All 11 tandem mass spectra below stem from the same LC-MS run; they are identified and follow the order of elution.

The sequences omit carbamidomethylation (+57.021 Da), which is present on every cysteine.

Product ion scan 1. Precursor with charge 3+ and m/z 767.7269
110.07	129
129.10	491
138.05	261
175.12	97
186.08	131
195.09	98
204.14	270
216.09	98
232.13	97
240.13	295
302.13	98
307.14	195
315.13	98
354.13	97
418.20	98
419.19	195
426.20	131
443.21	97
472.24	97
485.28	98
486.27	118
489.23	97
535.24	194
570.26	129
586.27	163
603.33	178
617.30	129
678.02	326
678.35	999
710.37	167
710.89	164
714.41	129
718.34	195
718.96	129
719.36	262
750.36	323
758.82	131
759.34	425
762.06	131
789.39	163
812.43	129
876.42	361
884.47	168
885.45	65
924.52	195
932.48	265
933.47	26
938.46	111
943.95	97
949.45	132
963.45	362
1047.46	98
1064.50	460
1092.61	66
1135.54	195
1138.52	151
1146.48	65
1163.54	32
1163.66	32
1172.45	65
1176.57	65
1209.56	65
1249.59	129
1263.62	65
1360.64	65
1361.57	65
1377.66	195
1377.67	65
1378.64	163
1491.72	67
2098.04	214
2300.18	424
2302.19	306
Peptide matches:
1. LDKDNKPIPAAAESSTKSEDGK	90%
Elemental formula: C96H161N27O38
Monoisotopic mass: 2300.1496 Da
Mass error: +4.0 ppm
Matched intensity: 15%
Bond coverage: 8 of 21
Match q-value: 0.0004
Explained peaks:
204.14,y2
2098.04,b20
924.52,b8
1377.66,y14
535.24,y5
586.27,b5
1138.52,y11
762.06,prec-NH3+++
938.46,y9
472.24,b4
1092.61,b10
1209.56,y12
1360.64,y14-NH3
1163.66,b11

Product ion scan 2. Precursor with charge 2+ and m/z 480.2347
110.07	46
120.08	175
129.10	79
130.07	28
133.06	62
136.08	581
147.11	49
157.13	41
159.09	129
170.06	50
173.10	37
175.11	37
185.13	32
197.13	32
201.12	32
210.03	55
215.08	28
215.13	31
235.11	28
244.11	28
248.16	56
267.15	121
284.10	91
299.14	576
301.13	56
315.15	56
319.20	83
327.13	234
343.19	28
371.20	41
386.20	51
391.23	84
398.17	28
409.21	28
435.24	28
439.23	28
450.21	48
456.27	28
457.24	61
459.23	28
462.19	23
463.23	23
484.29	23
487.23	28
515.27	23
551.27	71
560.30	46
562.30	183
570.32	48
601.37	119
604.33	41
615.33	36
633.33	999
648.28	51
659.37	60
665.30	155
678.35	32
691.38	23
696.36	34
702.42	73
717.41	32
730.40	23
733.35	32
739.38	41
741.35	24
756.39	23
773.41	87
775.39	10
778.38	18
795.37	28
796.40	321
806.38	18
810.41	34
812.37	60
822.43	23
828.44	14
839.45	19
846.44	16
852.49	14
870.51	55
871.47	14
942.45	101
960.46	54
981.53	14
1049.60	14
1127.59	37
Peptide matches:
1. YYAGWATK	99%
Elemental formula: C47H62N10O12
Monoisotopic mass: 958.4549 Da
Mass error: -0.0 ppm
Matched intensity: 50%
Bond coverage: 6 of 7
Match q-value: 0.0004
Explained peaks:
633.33,y6
136.08,immonium Y
299.14,a2
796.40,y7
327.13,b2
562.30,y5
159.09,immonium W
319.20,y3
248.16,y2
147.11,y1
615.33,y6-H2O
398.17,b3
778.38,y7-H2O

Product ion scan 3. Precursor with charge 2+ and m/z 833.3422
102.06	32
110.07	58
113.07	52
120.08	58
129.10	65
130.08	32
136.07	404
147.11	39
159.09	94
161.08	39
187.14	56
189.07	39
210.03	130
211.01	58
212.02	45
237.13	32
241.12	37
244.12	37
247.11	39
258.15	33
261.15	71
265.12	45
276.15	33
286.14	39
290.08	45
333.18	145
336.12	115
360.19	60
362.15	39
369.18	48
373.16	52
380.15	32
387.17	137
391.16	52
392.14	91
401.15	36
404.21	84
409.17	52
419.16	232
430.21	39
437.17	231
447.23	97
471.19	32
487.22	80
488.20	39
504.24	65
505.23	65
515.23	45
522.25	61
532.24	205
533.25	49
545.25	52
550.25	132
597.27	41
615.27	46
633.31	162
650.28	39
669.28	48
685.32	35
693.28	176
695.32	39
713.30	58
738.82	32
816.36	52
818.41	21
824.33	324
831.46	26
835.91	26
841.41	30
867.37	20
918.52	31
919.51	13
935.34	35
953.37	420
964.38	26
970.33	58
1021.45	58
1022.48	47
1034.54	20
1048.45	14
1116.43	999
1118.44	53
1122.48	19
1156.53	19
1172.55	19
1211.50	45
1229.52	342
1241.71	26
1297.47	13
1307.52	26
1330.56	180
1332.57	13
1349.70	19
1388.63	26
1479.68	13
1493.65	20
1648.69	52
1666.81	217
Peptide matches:
1. GDYTLYEMCEAGEK	99%
Elemental formula: C70H104N16O27S2
Monoisotopic mass: 1664.6698 Da
Mass error: +0.0 ppm
Matched intensity: 59%
Bond coverage: 12 of 13
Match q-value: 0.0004
Explained peaks:
1116.43,y9
953.37,y8
136.07,immonium Y
1229.52,y10
824.33,y7
419.16,b4-H2O
437.17,b4
532.24,b5-H2O
1330.56,y11
693.28,y6
333.18,y3
550.25,b5
336.12,b3
404.21,y4
129.10,y1-H2O
522.25,a5
713.30,b6
533.25,y5
615.27,y10++
265.12,internal YT
290.08,internal CE
1211.50,y10-H2O
147.11,y1
247.11,internal YT-H2O
695.32,b6-H2O
685.32,a6
935.34,y8-H2O
276.15,y2
738.82,y12-NH3++
1493.65,y12

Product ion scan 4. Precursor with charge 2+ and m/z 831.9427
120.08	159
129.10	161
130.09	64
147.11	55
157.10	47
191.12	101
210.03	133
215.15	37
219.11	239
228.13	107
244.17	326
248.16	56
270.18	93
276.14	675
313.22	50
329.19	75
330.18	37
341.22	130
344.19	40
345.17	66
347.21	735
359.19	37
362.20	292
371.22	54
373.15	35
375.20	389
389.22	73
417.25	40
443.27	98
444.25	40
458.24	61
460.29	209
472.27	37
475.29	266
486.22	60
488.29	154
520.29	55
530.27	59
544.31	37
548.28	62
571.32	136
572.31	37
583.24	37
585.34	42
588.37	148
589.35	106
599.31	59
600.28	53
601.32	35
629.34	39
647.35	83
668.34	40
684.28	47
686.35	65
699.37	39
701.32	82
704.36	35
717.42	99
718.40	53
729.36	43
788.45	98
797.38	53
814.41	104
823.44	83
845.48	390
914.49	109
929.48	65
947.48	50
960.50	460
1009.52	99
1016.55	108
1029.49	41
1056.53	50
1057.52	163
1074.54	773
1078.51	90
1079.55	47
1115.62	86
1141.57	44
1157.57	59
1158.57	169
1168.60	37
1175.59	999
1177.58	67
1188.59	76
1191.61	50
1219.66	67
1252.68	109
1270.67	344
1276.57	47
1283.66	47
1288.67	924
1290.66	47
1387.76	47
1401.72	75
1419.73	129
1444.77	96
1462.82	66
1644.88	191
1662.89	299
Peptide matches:
1. EAPIHVSNVMILDPK	90%
Elemental formula: C74H123N19O22S
Monoisotopic mass: 1661.8811 Da
Mass error: -6.1 ppm
Matched intensity: 17%
Bond coverage: 10 of 14
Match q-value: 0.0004
Explained peaks:
244.17,y2
1662.89,prec
129.10,y1-H2O
1419.73,b13
1252.68,y11
1016.55,y9
1444.77,y13-H2O
1078.51,b10
1115.62,y10
647.35,b6
823.44,prec-NH3++
1401.72,b13-H2O
1462.82,y13
929.48,b9-H2O
130.09,y1-NH3
548.28,b5
530.27,b5-H2O
520.29,a5
147.11,y1
947.48,b9
1191.61,b11
699.37,y6-NH3
629.34,b6-H2O
359.19,y3
472.27,y4
Looks chimeric with: FAGVLTNNGAEIINTK (2+, m/z 831.45): b2 219.11, y2 248.16, b3 276.14, y3 362.20, b4 375.20, y4 475.29, b5 488.29, y5 588.37, y6 717.42, y7 788.45, y8 845.48

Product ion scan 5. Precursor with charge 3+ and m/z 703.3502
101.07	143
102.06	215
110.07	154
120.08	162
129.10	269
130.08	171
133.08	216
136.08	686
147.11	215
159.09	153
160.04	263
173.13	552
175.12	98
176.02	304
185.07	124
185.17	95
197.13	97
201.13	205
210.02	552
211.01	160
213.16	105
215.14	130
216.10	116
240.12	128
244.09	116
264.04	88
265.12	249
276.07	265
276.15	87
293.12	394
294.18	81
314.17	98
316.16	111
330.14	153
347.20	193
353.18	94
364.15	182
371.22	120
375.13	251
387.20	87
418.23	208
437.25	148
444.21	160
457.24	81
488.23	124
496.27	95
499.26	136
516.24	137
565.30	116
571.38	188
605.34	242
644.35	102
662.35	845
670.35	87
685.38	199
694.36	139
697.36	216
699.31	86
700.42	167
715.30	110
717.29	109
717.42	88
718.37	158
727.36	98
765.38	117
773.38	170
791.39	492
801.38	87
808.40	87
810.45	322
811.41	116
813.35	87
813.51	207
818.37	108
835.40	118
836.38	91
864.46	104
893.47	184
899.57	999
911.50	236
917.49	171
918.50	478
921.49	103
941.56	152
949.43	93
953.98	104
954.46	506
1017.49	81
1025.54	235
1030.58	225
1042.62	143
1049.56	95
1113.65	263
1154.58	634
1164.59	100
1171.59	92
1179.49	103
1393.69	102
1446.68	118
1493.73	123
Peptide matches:
1. SIVHPYITNEYEPFAAEK	99%
Elemental formula: C98H142N22O30
Monoisotopic mass: 2107.0262 Da
Mass error: +1.2 ppm
Matched intensity: 38%
Bond coverage: 13 of 17
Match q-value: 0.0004
Explained peaks:
662.35,y6
136.08,immonium Y
1154.58,b10
173.13,a2
954.46,y8
791.39,y7
810.45,b7
129.10,y1-H2O
911.50,b8
1025.54,b9
697.36,b6
102.06,immonium E
147.11,y1
418.23,y4
201.13,b2
893.47,b8-H2O
773.38,y7-H2O
120.08,immonium F
110.07,immonium H
437.25,b4
516.24,internal PFAAE
1446.68,b12
565.30,y5
316.16,internal PFA
836.38,y14++
276.15,y2
387.20,y7-H2O++

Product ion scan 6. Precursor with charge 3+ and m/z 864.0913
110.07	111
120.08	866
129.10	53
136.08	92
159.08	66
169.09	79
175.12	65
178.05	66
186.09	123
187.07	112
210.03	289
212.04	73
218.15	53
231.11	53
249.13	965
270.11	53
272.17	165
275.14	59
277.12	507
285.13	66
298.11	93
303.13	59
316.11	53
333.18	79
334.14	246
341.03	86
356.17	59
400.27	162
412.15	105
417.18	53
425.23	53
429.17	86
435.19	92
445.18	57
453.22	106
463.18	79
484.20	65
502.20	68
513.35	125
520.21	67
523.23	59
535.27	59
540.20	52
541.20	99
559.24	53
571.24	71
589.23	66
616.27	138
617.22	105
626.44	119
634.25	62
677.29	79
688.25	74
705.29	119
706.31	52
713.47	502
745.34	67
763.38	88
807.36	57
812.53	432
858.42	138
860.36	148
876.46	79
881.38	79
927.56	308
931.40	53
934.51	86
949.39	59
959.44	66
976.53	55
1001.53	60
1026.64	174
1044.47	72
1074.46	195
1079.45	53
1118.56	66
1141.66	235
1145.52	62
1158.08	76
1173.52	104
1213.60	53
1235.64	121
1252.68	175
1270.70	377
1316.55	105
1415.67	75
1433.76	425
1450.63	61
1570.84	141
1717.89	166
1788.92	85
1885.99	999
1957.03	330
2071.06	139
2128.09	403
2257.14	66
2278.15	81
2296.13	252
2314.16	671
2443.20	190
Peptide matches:
1. FEGEGNAPAFHYEDVDVSLIKPR	99%
Elemental formula: C117H172N30O37
Monoisotopic mass: 2589.2500 Da
Mass error: +0.8 ppm
Matched intensity: 71%
Bond coverage: 22 of 22
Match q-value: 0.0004
Explained peaks:
1885.99,y16
249.13,a2
120.08,immonium F
2314.16,y21
277.12,b2
713.47,y6
812.53,y7
1433.76,y12
2128.09,y19
1270.70,y11
1957.03,y17
927.56,y8
2296.13,y21-H2O
334.14,b3
1141.66,y10
2443.20,y22
1252.68,y11-H2O
1026.64,y9
1717.89,y14
272.17,y2
400.27,y3
1570.84,y13
2071.06,y18
858.42,prec-NH3+++
513.35,y4
186.09,internal NA
626.44,y5
705.29,b7
187.07,internal EG
110.07,immonium H
617.22,b6-NH3
136.08,immonium Y
435.19,a4
1788.92,y15
677.29,a7
463.18,b4
688.25,b7-NH3
502.20,b5-H2O
520.21,b5
2257.14,y20
175.12,y1
634.25,b6
316.11,internal EGE
1213.60,y22-NH3++

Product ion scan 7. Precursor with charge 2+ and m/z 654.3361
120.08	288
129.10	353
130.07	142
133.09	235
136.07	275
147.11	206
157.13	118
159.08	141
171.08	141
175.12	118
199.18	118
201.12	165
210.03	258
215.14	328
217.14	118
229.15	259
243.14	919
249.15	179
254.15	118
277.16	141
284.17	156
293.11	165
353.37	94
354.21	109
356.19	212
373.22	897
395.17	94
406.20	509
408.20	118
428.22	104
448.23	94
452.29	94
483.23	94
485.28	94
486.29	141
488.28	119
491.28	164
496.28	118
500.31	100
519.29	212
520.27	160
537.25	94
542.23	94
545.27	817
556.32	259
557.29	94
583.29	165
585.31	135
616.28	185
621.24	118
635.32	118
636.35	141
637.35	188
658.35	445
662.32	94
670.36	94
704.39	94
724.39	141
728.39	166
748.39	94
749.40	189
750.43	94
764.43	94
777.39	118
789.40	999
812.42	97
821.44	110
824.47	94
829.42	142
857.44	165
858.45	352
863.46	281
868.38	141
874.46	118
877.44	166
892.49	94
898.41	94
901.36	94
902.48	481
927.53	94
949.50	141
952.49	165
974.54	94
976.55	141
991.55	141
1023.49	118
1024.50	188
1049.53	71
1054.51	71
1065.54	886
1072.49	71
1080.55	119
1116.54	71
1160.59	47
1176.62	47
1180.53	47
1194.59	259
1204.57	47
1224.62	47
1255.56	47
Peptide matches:
1. IEYIMIGDPTR	99%
Elemental formula: C58H94N14O18S
Monoisotopic mass: 1306.6591 Da
Mass error: -1.1 ppm
Matched intensity: 40%
Bond coverage: 8 of 10
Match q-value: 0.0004
Explained peaks:
789.40,y7
243.14,b2
373.22,y3
1065.54,y9
545.27,y5
406.20,b3
902.48,y8
658.35,y6
215.14,a2
136.07,immonium Y
1194.59,y10
356.19,y3-NH3
519.29,b4
175.12,y1
408.20,internal YIM

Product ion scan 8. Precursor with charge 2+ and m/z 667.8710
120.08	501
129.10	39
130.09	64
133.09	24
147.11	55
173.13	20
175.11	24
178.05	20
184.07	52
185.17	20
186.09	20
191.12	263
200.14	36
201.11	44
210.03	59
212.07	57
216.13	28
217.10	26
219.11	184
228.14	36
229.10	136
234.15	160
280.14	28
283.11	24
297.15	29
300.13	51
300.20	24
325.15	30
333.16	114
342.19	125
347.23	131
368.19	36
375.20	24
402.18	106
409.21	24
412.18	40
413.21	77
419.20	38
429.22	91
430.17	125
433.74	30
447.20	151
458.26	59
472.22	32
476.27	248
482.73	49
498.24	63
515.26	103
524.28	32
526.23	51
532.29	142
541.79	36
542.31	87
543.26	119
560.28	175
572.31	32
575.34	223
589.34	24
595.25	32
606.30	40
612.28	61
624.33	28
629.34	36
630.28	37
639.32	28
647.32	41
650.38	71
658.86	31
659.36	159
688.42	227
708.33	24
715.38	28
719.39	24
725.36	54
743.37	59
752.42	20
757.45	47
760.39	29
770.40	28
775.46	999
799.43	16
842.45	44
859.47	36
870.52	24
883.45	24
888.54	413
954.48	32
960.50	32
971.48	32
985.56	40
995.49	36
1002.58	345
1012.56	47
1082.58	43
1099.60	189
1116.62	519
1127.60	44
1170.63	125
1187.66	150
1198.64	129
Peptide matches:
1. FANNLSLVELSK	99%
Elemental formula: C60H99N15O19
Monoisotopic mass: 1333.7242 Da
Mass error: +2.5 ppm
Matched intensity: 74%
Bond coverage: 11 of 11
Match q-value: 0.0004
Explained peaks:
775.46,y7
1116.62,y10
120.08,immonium F
888.54,y8
1002.58,y9
191.12,a2
476.27,y4
688.42,y6
575.34,y5
1099.60,y10-NH3
219.11,b2
560.28,b5
234.15,y2
659.36,prec-NH3++
447.20,b4
1187.66,y11
532.29,a5
229.10,internal NN
347.23,y3
1170.63,b11-H2O
430.17,b4-NH3
543.26,b5-NH3
333.16,b3
413.21,internal ANNL
130.09,y1-NH3
458.26,y4-H2O
743.37,b7-NH3
147.11,y1
300.13,internal ANN
757.45,y7-H2O
842.45,b8-NH3
647.32,b6
985.56,y9-NH3
129.10,y1-H2O
419.20,a4
630.28,b6-NH3
859.47,b8
228.14,internal NL
200.14,internal NL-CO
971.48,b9-NH3
658.86,prec-H2O++
760.39,b7
186.09,internal AN

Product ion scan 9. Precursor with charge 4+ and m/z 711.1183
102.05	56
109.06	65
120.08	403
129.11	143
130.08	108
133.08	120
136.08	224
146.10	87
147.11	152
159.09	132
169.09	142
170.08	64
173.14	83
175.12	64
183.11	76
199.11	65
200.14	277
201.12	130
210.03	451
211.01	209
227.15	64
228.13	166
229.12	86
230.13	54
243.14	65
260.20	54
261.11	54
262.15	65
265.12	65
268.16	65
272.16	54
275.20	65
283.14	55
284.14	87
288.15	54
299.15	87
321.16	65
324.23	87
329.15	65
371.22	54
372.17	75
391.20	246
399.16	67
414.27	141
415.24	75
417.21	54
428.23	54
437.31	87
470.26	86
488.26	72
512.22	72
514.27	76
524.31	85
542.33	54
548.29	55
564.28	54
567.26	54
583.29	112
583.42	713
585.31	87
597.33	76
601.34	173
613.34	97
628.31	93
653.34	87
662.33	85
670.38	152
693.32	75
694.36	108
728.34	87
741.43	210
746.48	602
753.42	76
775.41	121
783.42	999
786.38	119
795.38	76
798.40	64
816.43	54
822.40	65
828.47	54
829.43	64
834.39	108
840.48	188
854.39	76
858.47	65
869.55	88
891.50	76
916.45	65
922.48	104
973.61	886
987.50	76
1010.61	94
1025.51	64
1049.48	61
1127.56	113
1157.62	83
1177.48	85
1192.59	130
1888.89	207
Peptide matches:
1. SPFGGGVHTPELHADSLEGLVAQQPGLK	90%
Elemental formula: C126H197N35O40
Monoisotopic mass: 2840.4457 Da
Mass error: -0.6 ppm
Matched intensity: 15%
Bond coverage: 9 of 27
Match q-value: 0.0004
Explained peaks:
120.08,immonium F
741.43,y7
1888.89,b19
840.48,y8
670.38,y6
414.27,y4
786.38,b16-H2O++
1010.61,y10
795.38,b16++
916.45,b18++
822.40,b9-H2O
102.05,immonium E
260.20,y2
371.22,y7++
542.33,y5

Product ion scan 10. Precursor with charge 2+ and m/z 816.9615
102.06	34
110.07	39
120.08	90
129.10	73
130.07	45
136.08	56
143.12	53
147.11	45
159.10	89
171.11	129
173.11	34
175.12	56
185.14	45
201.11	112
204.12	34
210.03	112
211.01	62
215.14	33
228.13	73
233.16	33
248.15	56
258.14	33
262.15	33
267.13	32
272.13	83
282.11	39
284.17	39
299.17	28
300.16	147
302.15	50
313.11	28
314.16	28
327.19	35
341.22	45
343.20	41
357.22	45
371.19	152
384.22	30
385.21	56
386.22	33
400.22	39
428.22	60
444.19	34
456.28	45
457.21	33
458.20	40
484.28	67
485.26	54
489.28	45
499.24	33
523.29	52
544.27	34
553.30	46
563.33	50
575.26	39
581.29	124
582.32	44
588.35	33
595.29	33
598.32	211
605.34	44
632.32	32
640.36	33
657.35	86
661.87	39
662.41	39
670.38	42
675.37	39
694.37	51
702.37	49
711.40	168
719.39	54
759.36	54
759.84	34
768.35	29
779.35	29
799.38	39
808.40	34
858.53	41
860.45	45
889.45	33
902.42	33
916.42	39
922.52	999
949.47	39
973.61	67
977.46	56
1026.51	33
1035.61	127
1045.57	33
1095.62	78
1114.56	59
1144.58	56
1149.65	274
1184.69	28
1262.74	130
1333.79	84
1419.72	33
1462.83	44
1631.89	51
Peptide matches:
1. VAEALNIPYVTTITK	99%
Elemental formula: C75H125N17O23
Monoisotopic mass: 1631.9134 Da
Mass error: -3.0 ppm
Matched intensity: 51%
Bond coverage: 9 of 14
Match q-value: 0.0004
Explained peaks:
922.52,y8
1149.65,y10
598.32,b6
711.40,b7
371.19,b4
300.16,b3
1262.74,y11
171.11,b2
1035.61,y9
581.29,b6-NH3
1333.79,y12
272.13,internal AEA
228.13,internal LN
129.10,y1-H2O
484.28,b5
136.08,immonium Y
385.21,internal AEAL
143.12,a2
694.37,b7-NH3
563.33,y5
341.22,internal LNI
456.28,a5
147.11,y1
1462.83,y13
343.20,a4
662.41,y6
675.37,internal PYVTTI

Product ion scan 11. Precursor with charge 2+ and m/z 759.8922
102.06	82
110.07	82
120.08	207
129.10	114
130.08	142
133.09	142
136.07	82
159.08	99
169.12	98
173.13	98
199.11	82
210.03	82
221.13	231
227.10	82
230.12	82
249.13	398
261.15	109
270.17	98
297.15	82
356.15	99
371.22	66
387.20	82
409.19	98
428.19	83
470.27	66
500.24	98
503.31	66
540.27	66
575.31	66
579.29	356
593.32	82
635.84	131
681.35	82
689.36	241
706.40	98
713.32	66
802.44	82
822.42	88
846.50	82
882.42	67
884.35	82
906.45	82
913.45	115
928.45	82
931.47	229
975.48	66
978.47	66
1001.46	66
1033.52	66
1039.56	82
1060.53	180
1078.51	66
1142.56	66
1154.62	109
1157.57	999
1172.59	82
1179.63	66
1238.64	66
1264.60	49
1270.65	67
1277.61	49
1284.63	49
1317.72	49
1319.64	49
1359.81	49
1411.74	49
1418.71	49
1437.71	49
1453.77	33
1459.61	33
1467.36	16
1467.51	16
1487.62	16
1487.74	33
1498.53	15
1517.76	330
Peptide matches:
1. TFIPEEIADIASGR	90%
Elemental formula: C67H107N17O23
Monoisotopic mass: 1517.7726 Da
Mass error: -1.8 ppm
Matched intensity: 40%
Bond coverage: 6 of 13
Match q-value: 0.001
Explained peaks:
1157.57,y11
249.13,b2
579.29,y11++
689.36,y7
221.13,a2
931.47,y9
120.08,immonium F
1060.53,y10
635.84,y12++
102.06,immonium E
802.44,y8
1270.65,y12
540.27,internal PEEIA

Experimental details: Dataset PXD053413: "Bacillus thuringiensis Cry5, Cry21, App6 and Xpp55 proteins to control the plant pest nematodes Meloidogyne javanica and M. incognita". Source organism: Bacillus thuringiensis. The sample was digested using trypsin. Acquisition was done on TripleTOF 6600.